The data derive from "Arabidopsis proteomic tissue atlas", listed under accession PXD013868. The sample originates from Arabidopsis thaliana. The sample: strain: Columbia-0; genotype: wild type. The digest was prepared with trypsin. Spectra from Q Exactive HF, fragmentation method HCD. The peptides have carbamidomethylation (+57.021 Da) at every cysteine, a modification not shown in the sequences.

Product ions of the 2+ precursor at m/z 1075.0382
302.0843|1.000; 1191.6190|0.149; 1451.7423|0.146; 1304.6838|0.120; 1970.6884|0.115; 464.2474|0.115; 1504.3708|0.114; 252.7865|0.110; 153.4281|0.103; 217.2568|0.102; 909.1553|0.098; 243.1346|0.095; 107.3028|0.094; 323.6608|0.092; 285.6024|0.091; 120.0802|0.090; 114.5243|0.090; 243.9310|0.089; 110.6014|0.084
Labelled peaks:
464.2474,y4
1191.6190,y11
1304.6838,y12
243.1346,b2
Match: IEAEELCLDASEIVITSTR
Assignment confidence: 60%
Precursor neutral mass: 2148.062 Da